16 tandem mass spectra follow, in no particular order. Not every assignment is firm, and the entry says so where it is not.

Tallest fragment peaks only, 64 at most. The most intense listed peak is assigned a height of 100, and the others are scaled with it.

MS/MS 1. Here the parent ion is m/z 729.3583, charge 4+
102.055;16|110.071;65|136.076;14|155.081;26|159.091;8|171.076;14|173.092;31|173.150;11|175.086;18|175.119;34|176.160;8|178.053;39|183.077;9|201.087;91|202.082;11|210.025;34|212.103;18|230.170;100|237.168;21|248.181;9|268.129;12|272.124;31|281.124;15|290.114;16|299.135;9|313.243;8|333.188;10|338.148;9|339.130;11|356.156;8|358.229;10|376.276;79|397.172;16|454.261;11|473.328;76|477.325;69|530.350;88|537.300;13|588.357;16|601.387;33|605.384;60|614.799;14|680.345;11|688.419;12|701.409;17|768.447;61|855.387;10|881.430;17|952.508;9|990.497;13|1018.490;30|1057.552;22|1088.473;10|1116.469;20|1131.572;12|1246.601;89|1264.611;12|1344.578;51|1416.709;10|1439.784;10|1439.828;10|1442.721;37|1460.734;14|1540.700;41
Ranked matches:
  (tmt)-SHTS(ph)EGAHLDITPNSGAAGNSAGPK(tmt) (0.45)
  (tmt)-SHT(ph)SEGAHLDITPNSGAAGNSAGPK(tmt) (0.40)
  (tmt)-S(ph)HTSEGAHLDITPNSGAAGNSAGPK(tmt) (0.05)
The peaks do not settle the modification site.
Fragment ions for the leading candidate: 102.055 Imm-E; 110.071 Imm-H; 230.170 cleaved tag; 237.168 y2++; 281.124 PNS-H2O internal; 299.135 PNS internal; 356.156 PNSG internal; 376.276 y1; 454.261 b2; 473.328 y2; 530.350 y3; 537.300 b3-H2O; 601.387 y4; 680.345 b11-H3PO4++; 688.419 y5; 881.430 b7-H3PO4; 1018.490 b8-H3PO4; 1088.473 a8; 1116.469 b8; 1131.572 b9-H3PO4; 1246.601 b10-H3PO4; 1344.578 b10; 1460.734 b12-H3PO4; 1540.700 b12-H2O

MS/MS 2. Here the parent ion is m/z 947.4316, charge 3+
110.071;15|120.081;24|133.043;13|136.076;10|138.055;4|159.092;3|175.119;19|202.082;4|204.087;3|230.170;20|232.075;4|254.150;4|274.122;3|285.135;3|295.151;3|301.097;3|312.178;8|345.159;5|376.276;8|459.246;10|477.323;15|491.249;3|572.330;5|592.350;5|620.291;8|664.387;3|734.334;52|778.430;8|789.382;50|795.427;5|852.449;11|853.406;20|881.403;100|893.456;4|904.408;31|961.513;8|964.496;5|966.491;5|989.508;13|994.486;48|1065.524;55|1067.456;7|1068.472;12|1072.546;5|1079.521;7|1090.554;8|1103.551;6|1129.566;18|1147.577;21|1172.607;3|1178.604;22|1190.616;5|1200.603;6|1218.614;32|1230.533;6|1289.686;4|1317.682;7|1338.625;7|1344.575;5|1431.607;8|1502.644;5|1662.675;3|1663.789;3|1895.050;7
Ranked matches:
  (tmt)-TC(cam)ENFLALC(cam)ASNYYN(deam)GC(cam)IFHR (0.99)
Theoretical neutral mass: 2839.2719 Da
Mass error: +0.4 ppm
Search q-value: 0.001
Residues whose order the peaks leave open: T1-C2, G16-C17
Fragment ions: 110.071 Imm-H; 120.081 Imm-F; 133.043 Imm-C(cam); 136.076 Imm-Y; 175.119 y1; 202.082 SN internal; 230.170 cleaved tag; 232.075 C(cam)A internal; 274.122 LC(cam) internal; 285.135 FH internal; 295.151 y2-NH3; 312.178 y2; 345.159 ALC(cam) internal; 459.246 y3; 491.249 b2; 572.330 y4; 620.291 b3; 734.334 b4; 789.382 y6; 853.406 a5; 881.403 b5; 904.408 y7; 966.491 a6; 994.486 b6; 1065.524 b7; 1178.604 b8; 1230.533 y9; 1344.575 y10; 1431.607 y11; 1502.644 y12; 1662.675 y13

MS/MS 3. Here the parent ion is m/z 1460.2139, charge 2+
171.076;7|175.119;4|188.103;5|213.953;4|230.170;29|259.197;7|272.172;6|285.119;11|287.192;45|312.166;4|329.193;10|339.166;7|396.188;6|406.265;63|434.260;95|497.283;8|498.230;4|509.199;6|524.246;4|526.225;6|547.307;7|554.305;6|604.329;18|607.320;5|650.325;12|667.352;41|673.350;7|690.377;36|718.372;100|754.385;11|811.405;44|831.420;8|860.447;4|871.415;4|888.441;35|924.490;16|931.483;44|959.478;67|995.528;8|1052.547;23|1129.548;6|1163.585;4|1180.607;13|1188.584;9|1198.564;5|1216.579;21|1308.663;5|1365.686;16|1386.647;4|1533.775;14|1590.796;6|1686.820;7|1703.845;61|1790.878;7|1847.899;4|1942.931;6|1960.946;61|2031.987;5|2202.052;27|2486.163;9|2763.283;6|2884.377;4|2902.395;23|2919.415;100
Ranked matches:
  (tmt)-GFP(ox)GNP(ox)GAP(ox)GSP(ox)GPAGQQGAIGSP(ox)GPAGPR (0.90)
Theoretical neutral mass: 2918.4110 Da
Mass error: +0.8 ppm
Residues whose order the peaks leave open: P14-A15, P26-A27
Fragment ions: 171.076 P(ox)G internal; 175.119 y1; 230.170 cleaved tag; 259.197 a1; 272.172 y2; 285.119 P(ox)GN internal; 287.192 b1; 312.166 y3-NH3; 329.193 y3; 339.166 P(ox)GPA internal; 396.188 P(ox)GPAG internal; 406.265 a2; 434.260 b2; 497.283 y5; 524.246 P(ox)GPAGQ internal; 526.225 P(ox)GNP(ox)GA internal; 547.307 b3; 554.305 y6; 604.329 b4; 650.325 y7-NH3; 667.352 y7; 690.377 a5; 718.372 b5; 754.385 y8; 811.405 y9; 831.420 b6; 860.447 a7; 871.415 b7-NH3; 888.441 b7; 924.490 y10; 931.483 a8; 959.478 b8; 995.528 y11; 1052.547 y12; 1129.548 b10; 1163.585 y13-NH3; 1180.607 y13; 1188.584 a11; 1198.564 b11-H2O; 1216.579 b11; 1308.663 y14; 1365.686 y15; 1386.647 b13; 1533.775 y17; 1590.796 y18; 1686.820 y19-NH3; 1703.845 y19; 1790.878 y20; 1847.899 y21; 1942.931 y22-H2O; 1960.946 y22; 2031.987 y23; 2202.052 y25; 2486.163 y28; 2919.415 p

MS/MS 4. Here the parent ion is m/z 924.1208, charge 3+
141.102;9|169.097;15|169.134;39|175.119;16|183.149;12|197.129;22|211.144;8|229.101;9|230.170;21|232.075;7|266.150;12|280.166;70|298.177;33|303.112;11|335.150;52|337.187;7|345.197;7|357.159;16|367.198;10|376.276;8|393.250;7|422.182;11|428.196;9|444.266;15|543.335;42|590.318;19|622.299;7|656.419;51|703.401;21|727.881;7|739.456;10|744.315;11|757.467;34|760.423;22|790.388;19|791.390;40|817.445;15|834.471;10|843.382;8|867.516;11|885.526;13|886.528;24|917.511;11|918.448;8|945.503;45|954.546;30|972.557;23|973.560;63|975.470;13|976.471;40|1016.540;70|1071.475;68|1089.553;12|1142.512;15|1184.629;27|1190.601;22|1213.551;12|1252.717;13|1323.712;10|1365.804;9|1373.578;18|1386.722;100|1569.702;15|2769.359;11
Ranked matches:
  (tmt)-LSC(cam)IGGQAPAP(ox)VC(cam)AAPMVFFDC(cam)R with an M+1 precursor (0.60)
  (tmt)-LSC(cam)IGGQAP(ox)APVC(cam)AAPMVFFDC(cam)R with an M+1 precursor (0.30)
The peaks do not settle the modification site.
Fragment ions for the leading candidate: 175.119 y1; 230.170 cleaved tag; 303.112 C(cam)AA internal; 335.150 y2; 590.318 b3; 703.401 b4; 744.315 y5; 760.423 b5; 817.445 b6; 843.382 y6; 917.511 a7; 945.503 b7; 1016.540 b8; 1071.475 y8; 1142.512 y9; 1184.629 b10; 1213.551 y10; 1373.578 y11

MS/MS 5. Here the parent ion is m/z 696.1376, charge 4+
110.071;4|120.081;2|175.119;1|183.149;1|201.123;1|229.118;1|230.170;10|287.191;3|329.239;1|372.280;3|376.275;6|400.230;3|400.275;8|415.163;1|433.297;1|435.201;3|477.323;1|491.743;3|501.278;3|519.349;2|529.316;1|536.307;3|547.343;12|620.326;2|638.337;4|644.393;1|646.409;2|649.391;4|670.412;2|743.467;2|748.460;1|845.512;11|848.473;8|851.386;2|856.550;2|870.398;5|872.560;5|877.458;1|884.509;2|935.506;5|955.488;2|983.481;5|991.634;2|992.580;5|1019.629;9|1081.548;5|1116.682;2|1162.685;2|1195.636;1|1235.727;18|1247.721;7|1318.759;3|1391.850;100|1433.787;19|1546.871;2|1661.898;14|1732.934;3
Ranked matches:
  (tmt)-K(tmt)GVEFPMADLDALSPIHTPQR with an M+1 precursor (0.98)
Theoretical neutral mass: 2779.5097 Da
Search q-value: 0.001
Residues whose order the peaks leave open: K1-E4, P15-I16, P19-Q20
Fragment ions: 110.071 Imm-H; 120.081 Imm-F; 175.119 y1; 230.170 cleaved tag; 400.230 y3; 415.163 PMAD internal; 501.278 y4; 620.326 y5-H2O; 638.337 y5; 848.473 y7; 872.560 b4; 935.506 y8; 991.634 a5; 1019.629 b5; 1116.682 b6; 1247.721 b7; 1318.759 b8; 1433.787 b9; 1546.871 b10; 1661.898 b11; 1732.934 b12

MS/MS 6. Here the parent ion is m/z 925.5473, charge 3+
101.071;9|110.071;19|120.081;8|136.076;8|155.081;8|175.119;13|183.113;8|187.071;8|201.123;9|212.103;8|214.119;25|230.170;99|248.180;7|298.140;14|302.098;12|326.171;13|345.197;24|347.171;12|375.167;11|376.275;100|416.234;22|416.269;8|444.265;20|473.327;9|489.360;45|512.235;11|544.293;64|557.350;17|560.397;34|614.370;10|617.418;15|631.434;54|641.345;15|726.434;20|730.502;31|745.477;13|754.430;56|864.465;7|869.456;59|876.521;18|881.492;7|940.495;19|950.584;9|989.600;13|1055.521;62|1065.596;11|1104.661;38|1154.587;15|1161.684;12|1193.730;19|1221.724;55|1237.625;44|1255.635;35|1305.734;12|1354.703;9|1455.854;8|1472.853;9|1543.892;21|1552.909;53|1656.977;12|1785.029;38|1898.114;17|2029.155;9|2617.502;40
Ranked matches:
  (tmt)-DVLGYSK(tmt)PPGALQLMQQLK(tmt) with an M+1 precursor (0.99)
Theoretical neutral mass: 2772.6180 Da
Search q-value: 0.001
Residues whose order the peaks leave open: Y5-S6, P9-G10
Fragment ions: 101.071 Imm-Q; 136.076 Imm-Y; 230.170 cleaved tag; 345.197 b1; 376.275 y1; 416.269 a2; 444.265 b2; 489.360 y2; 557.350 b3; 614.370 b4; 617.418 y3; 745.477 y4; 864.465 b6; 876.521 y5; 989.600 y6; 1193.730 a7; 1221.724 b7; 1455.854 y11; 1472.853 b10; 1543.892 b11; 1552.909 y12; 1656.977 b12; 1785.029 b13; 1898.114 b14; 2029.155 b15

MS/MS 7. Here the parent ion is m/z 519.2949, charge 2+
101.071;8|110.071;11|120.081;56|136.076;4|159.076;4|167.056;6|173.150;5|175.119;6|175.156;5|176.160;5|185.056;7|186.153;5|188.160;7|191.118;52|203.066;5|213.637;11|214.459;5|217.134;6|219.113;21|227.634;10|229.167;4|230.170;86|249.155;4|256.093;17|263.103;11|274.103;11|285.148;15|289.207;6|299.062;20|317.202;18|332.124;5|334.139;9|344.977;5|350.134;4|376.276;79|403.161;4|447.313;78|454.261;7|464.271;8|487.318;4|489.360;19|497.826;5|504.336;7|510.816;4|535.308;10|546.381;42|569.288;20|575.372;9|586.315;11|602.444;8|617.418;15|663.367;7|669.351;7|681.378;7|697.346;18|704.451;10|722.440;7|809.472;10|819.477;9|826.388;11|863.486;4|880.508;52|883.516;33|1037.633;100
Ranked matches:
  AFDSAVAK(tmt) (0.99)
Theoretical neutral mass: 1036.5756 Da
Mass error: -0.3 ppm
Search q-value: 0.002
Residues whose order the peaks leave open: A1-F2
Fragment ions: 120.081 Imm-F; 191.118 a2; 219.113 b2; 230.170 cleaved tag; 256.093 DSA-H2O internal; 274.103 DSA internal; 332.124 FDS-H2O internal; 334.139 b3; 350.134 FDS internal; 376.276 y1; 403.161 b4-H2O; 447.313 y2; 546.381 y3; 617.418 y4; 704.451 y5; 819.477 y6

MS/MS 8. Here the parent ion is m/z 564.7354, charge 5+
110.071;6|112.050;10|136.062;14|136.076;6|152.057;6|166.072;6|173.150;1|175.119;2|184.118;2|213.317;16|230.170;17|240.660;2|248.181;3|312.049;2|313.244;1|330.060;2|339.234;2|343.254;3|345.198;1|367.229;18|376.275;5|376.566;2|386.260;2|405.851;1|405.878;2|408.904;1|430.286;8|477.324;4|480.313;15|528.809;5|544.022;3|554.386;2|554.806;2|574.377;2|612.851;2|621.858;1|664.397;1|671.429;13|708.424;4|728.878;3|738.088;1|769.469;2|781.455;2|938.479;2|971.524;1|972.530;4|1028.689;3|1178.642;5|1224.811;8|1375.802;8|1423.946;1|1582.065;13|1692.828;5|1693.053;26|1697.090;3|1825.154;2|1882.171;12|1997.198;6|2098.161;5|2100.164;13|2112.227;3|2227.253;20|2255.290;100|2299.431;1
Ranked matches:
  (tmt)-HLLDDN(deam)GQDK(tmt)PVK(tmt)PPTK(tmt) (0.98)
Theoretical neutral mass: 2818.6364 Da
Mass error: +1.5 ppm
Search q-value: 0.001
Residues whose order the peaks leave open: P11-V12
Fragment ions: 110.071 Imm-H; 184.118 b1++; 230.170 cleaved tag; 240.660 b2++; 339.234 a1; 367.229 b1; 376.275 y1; 477.324 y2; 480.313 b2; 554.386 K(tmt)PV internal; 574.377 y3; 671.429 y4; 708.424 b4; 938.479 b6; 1028.689 y5; 1224.811 y7; 1582.065 y8; 1697.090 y9; 1825.154 y10; 1882.171 y11; 1997.198 y12; 2112.227 y13; 2227.253 y14

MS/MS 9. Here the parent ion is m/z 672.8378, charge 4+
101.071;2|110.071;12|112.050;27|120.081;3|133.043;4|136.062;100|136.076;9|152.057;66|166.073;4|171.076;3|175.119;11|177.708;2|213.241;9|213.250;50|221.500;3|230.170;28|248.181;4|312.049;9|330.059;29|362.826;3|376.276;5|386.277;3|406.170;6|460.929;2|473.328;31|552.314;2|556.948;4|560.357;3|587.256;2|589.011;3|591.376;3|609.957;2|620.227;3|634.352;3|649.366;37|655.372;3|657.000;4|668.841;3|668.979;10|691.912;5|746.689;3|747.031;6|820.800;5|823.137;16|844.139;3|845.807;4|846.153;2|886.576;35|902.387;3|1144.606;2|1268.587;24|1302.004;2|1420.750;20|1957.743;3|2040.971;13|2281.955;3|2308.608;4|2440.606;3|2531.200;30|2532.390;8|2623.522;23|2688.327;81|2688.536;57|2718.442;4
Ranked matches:
  (tmt)-AK(tmt)IDMSSNN(deam)GC(cam)MRDPTLYR (0.70)
  something else (0.30)
Fragment ions: 133.043 Imm-C(cam); 136.076 Imm-Y; 175.119 y1; 230.170 cleaved tag; 386.277 b3++; 552.314 y4; 649.366 y5; 746.689 b16+++; 886.576 b4; 1268.587 y10; 1420.750 b9; 2688.327 p

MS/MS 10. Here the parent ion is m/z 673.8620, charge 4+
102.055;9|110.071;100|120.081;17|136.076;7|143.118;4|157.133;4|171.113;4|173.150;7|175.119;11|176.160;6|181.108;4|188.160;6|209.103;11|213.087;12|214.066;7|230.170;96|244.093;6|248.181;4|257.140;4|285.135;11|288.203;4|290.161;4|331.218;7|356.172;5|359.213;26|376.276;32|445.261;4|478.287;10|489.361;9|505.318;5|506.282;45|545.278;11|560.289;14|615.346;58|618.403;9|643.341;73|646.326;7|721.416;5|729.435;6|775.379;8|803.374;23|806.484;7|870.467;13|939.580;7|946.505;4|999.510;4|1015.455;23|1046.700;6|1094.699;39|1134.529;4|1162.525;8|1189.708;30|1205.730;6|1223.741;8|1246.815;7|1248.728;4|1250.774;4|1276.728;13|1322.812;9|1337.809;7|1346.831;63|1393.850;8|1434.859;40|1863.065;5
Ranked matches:
  (tmt)-SQN(deam)GGEPDFHAVEPYTK(tmt)K(tmt) (0.98)
Theoretical neutral mass: 2691.4113 Da
Mass error: +2.8 ppm
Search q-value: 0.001
Residues whose order the peaks leave open: S1-Q2, G4-E6, P7-D8, P14-K17
Fragment ions: 102.055 Imm-E; 110.071 Imm-H; 120.081 Imm-F; 136.076 Imm-Y; 230.170 cleaved tag; 244.093 GGE internal; 356.172 FHA internal; 376.276 y1; 445.261 b2; 560.289 b3; 775.379 a6; 803.374 b6; 1015.455 b8; 1094.699 y5; 1134.529 a9; 1162.525 b9; 1205.730 y6-H2O; 1223.741 y6; 1322.812 y7; 1393.850 y8
Apparently also in the isolation window: (tmt)-EFHLNESGDPSSK(tmt)STEIK(tmt) [z=4] - 489.361 y2; 506.282 b2; 618.403 y3; 643.341 b3; 806.484 y5; 870.467 b5; 999.510 b6; 1250.774 y7; 1337.809 y8; 1434.859 y9

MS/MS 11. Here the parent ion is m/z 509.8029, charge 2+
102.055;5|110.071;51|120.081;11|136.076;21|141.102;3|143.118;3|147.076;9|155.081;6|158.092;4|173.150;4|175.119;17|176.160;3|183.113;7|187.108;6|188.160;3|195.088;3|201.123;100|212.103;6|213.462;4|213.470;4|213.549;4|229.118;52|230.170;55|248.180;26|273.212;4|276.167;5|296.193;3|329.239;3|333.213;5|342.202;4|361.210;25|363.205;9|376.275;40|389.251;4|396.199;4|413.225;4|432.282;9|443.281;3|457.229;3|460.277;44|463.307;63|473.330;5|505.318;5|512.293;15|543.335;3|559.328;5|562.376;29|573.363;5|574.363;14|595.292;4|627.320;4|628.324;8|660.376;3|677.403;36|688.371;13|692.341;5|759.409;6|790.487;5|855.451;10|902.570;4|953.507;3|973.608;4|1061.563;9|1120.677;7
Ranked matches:
  DLLDVSK(tmt) (0.98)
Theoretical neutral mass: 1017.5909 Da
Mass error: +0.3 ppm
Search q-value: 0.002
Residues whose order the peaks leave open: D1-L2
Fragment ions: 187.108 VS internal; 201.123 a2; 229.118 b2; 230.170 cleaved tag; 342.202 b3; 376.275 y1; 443.281 y6-H2O++; 457.229 b4; 463.307 y2; 562.376 y3; 660.376 y4-NH3; 677.403 y4; 790.487 y5

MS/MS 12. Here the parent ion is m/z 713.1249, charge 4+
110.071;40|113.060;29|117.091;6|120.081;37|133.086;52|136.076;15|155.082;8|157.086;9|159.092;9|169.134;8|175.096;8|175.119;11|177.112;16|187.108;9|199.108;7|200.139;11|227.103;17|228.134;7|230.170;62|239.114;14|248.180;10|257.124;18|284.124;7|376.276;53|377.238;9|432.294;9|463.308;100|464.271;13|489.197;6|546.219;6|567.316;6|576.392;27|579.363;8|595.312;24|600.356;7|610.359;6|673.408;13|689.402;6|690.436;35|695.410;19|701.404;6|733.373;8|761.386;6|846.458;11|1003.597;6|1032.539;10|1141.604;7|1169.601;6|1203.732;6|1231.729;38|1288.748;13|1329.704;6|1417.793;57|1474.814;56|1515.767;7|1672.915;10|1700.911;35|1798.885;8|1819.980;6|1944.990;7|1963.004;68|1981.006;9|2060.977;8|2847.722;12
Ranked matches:
  (tmt)-FSMPS(ph)LK(tmt)GEGPEFDVNLSK(tmt) (0.98)
Theoretical neutral mass: 2848.4691 Da
Mass error: +0.5 ppm
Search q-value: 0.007
Residues whose order the peaks leave open: P4-K7, G8-E9, G10-E12, F13-D14
Fragment ions: 120.081 Imm-F; 155.082 GP internal; 199.108 PE-CO internal; 200.139 NL-CO internal; 227.103 PE internal; 228.134 NL internal; 230.170 cleaved tag; 284.124 EGP internal; 376.276 y1; 377.238 b1; 463.308 y2; 464.271 b2; 489.197 PEFD internal; 567.316 a3; 576.392 y3; 595.312 b3; 673.408 y4-NH3; 690.436 y4; 761.386 b5-H3PO4; 1231.729 b7-H3PO4; 1288.748 b8-H3PO4; 1329.704 b7; 1417.793 b9-H3PO4; 1474.814 b10-H3PO4; 1515.767 b9; 1700.911 b12-H3PO4; 1798.885 b12; 1963.004 b14-H3PO4; 2060.977 b14

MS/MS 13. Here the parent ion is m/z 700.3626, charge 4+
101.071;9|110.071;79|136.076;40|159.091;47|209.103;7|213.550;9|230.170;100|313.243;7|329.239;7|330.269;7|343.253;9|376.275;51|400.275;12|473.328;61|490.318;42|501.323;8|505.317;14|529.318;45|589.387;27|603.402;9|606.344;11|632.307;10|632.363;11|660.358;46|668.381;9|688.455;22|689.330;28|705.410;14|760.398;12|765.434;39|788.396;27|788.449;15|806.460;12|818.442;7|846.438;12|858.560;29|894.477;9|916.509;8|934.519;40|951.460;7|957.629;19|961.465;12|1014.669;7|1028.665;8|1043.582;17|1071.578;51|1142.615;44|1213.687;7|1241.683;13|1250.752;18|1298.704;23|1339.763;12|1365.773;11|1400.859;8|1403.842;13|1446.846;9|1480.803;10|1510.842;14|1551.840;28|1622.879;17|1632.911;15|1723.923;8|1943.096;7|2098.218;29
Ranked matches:
  (tmt)-LGEMWN(deam)NTAADDK(tmt)QPYEK(tmt) (0.95)
Theoretical neutral mass: 2797.4201 Da
Mass error: +0.4 ppm
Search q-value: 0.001
Residues whose order the peaks leave open: K13-Q14
Fragment ions: 101.071 Imm-Q; 136.076 Imm-Y; 159.091 Imm-W; 230.170 cleaved tag; 343.253 b1; 376.275 y1; 400.275 b2; 501.323 a3; 505.317 y2; 529.318 b3; 632.363 a4; 660.358 b4; 668.381 y3; 765.434 y4; 818.442 a5; 846.438 b5; 961.465 b6; 1250.752 y6; 1365.773 y7; 1480.803 y8; 1551.840 y9; 1622.879 y10; 1723.923 y11

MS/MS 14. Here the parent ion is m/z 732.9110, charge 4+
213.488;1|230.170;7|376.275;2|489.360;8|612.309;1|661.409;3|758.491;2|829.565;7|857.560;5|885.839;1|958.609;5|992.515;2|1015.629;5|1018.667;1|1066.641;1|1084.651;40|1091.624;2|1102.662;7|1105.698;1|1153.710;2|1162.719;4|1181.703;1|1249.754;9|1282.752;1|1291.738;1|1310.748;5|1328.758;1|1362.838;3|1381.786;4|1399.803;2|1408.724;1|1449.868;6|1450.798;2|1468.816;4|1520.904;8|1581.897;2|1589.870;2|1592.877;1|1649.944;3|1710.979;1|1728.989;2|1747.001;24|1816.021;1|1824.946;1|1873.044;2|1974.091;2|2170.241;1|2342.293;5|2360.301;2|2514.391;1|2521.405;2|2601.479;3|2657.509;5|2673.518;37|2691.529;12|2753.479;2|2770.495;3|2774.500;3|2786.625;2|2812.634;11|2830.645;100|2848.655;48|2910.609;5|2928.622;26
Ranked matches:
  (tmt)-GK(tmt)GGVTGS(ph)PEASISGSK(tmt)GDLK(tmt) (0.98)
Theoretical neutral mass: 2927.6140 Da
Mass error: +0.3 ppm
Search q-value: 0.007
Residues whose order the peaks leave open: G1-G4, G18-D19
Fragment ions: 230.170 cleaved tag; 376.275 y1; 489.360 y2; 661.409 y4; 758.491 b4; 829.565 a5; 857.560 b5; 958.609 b6; 1015.629 b7; 1018.667 y5; 1084.651 b8-H3PO4; 1105.698 y6; 1162.719 y7; 1181.703 b9-H3PO4; 1249.754 y8; 1310.748 b10-H3PO4; 1362.838 y9; 1381.786 b11-H3PO4; 1408.724 b10; 1449.868 y10; 1468.816 b12-H3PO4; 1520.904 y11; 1581.897 b13-H3PO4; 1649.944 y12; 1728.989 y13-H2O; 1747.001 y13; 1816.021 y14-H3PO4; 1873.044 y15-H3PO4; 1974.091 y16-H3PO4; 2170.241 b17-H3PO4; 2342.293 b19-H3PO4; 2928.622 p

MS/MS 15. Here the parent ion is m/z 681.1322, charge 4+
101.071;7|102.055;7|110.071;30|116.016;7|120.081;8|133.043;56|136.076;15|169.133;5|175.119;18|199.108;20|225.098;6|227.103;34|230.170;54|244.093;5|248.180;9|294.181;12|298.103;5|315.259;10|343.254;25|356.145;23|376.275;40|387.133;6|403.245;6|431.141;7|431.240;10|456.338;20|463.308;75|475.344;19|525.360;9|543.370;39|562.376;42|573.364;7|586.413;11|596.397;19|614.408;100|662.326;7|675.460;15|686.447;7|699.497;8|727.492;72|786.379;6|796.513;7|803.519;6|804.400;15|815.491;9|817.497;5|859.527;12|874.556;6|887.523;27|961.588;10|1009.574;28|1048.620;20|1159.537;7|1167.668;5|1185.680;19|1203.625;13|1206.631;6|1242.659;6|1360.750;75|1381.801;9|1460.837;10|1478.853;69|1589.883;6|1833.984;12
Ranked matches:
  (tmt)-LLSALC(cam)PEEPPVHSSAQIVSK(tmt) with an M+1 precursor (0.99)
Theoretical neutral mass: 2719.4984 Da
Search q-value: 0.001
Residues whose order the peaks leave open: P7-E9, P11-V12
Fragment ions: 101.071 Imm-Q; 102.055 Imm-E; 110.071 Imm-H; 133.043 Imm-C(cam); 199.108 PE-CO internal; 225.098 HS internal; 227.103 PE internal; 230.170 cleaved tag; 294.181 PPV internal; 315.259 a1; 343.254 b1; 356.145 PEE internal; 376.275 y1; 387.133 C(cam)PE internal; 431.240 PPVH internal; 456.338 b2; 463.308 y2; 525.360 b3-H2O; 543.370 b3; 562.376 y3; 586.413 a4; 596.397 b4-H2O; 614.408 b4; 675.460 y4; 699.497 a5; 727.492 b5; 803.519 y5; 859.527 a6; 874.556 y6; 887.523 b6; 961.588 y7; 1048.620 y8; 1167.668 y9-H2O; 1185.680 y9; 1242.659 b9; 1360.750 p++; 1381.801 y11; 1460.837 y12-H2O; 1478.853 y12; 1589.883 y13-H2O; 1833.984 y15

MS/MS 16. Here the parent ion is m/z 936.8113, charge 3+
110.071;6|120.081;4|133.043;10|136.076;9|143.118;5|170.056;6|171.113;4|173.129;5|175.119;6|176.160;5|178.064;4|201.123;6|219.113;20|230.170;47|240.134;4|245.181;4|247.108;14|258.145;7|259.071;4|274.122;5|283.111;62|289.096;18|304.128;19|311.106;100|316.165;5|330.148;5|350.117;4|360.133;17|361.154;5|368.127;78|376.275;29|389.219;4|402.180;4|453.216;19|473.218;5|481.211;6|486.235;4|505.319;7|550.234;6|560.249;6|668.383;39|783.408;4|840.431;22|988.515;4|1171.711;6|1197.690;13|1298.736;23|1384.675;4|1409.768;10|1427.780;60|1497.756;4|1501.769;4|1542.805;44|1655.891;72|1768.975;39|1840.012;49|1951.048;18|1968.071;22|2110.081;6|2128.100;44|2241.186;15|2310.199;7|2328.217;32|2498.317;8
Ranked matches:
  M(ox)YGISLC(cam)QAILDETK(tmt)GDYEK(tmt) (0.99)
Theoretical neutral mass: 2807.4127 Da
Mass error: -0.2 ppm
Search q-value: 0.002
Residues whose order the peaks leave open: M1-Y2
Fragment ions: 133.043 Imm-C(cam); 136.076 Imm-Y; 143.118 GI-CO internal; 171.113 GI internal; 173.129 IS-CO internal; 201.123 IS internal; 230.170 cleaved tag; 240.134 GIS-H2O internal; 247.108 b2-CH4SO; 258.145 GIS internal; 274.122 LC(cam) internal; 283.111 a2; 289.096 C(cam)Q internal; 304.128 b3-CH4SO; 311.106 b2; 350.117 b3-H2O; 360.133 C(cam)QA internal; 361.154 SLC(cam) internal; 368.127 b3; 376.275 y1; 402.180 LC(cam)Q internal; 453.216 a4; 473.218 LC(cam)QA internal; 481.211 b4; 505.319 y2; 550.234 b5-H2O; 668.383 y3; 783.408 y4; 840.431 y5; 1197.690 y6; 1298.736 y7; 1409.768 y8-H2O; 1427.780 y8; 1542.805 y9; 1655.891 y10; 1768.975 y11; 1840.012 y12; 1951.048 y13-NH3; 1968.071 y13; 2110.081 y14-H2O; 2128.100 y14; 2241.186 y15; 2310.199 y16-H2O; 2328.217 y16; 2498.317 y18

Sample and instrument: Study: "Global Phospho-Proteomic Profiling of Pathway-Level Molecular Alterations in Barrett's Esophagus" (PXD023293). The material is from Homo sapiens. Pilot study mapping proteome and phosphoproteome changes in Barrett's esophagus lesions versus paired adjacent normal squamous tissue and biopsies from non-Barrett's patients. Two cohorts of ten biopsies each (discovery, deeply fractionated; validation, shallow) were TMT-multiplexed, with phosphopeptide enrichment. The sample was digested using trypsin. Acquired on Q Exactive HF-X. Peaks come from MaxQuant's processed lists, in which most multiply charged fragments are given as 1+.